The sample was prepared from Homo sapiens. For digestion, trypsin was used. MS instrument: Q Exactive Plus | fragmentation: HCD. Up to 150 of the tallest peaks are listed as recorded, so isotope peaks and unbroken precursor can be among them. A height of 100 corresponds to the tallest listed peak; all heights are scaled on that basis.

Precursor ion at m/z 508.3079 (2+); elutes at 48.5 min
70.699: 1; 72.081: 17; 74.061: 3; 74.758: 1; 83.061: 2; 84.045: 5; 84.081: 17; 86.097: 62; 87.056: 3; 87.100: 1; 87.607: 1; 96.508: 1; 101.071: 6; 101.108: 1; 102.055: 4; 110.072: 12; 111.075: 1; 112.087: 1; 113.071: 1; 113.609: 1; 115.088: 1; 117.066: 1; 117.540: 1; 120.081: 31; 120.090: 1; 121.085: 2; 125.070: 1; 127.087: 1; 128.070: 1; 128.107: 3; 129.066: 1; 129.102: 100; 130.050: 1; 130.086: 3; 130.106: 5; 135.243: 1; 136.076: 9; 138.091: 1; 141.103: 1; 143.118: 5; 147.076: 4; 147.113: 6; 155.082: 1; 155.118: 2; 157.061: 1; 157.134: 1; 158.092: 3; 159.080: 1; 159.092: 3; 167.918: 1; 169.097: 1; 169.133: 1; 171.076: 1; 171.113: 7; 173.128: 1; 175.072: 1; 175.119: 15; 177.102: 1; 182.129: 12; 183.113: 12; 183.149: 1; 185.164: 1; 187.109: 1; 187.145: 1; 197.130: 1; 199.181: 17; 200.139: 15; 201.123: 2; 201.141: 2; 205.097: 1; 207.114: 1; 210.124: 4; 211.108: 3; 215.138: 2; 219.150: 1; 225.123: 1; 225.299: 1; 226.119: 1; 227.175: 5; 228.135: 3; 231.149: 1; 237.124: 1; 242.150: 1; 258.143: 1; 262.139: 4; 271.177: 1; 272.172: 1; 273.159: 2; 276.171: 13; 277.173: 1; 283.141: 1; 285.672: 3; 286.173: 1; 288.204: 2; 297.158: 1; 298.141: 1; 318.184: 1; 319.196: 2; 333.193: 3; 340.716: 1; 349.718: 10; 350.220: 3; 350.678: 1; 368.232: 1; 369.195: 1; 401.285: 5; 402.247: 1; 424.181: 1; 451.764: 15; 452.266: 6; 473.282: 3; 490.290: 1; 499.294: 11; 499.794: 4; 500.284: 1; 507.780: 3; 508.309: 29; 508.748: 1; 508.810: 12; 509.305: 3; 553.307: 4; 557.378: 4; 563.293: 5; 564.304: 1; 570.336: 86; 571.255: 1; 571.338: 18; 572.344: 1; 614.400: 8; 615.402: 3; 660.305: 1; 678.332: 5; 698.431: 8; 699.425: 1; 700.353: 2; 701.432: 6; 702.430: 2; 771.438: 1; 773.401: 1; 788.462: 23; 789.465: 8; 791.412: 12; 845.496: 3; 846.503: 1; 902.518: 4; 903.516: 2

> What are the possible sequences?
#1 IGFKPAGGIR: very strong

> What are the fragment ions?
84.081  K-NH3 immonium
86.097  L/I immonium
87.100  L/I immonium+i
101.071  internal AG-CO
101.108  K immonium
112.087  R-NH3 immonium
120.081  F immonium
121.085  F immonium+i
129.066  internal AG
141.103  internal PA-CO
143.118  a2
158.092  y1-NH3
169.097  internal PA
171.113  b2
175.119  y1
177.102  internal GF-CO
205.097  internal GF
226.119  internal PAG
228.135  internal GGI
271.177  y2-NH3
272.172  b5(2+)
276.171  internal FK
277.173  internal FK+i
283.141  internal PAGG
285.672  y6(2+)
286.173  y6(2+)+i
288.204  y2
318.184  b3
333.193  internal GFK
349.718  y7(2+)
350.220  y7(2+)+i
402.247  y4
451.764  y9(2+)
452.266  y9(2+)+i
473.282  y5
499.294  precursor-H2O(2+)
499.794  precursor-H2O(2+)+i
508.309  precursor(2+)
508.810  precursor(2+)+i
553.307  y6-NH3
570.336  y6
571.338  y6+i
572.344  y6+2i
698.431  y7
845.496  y8
846.503  y8+i
902.518  y9
903.516  y9+i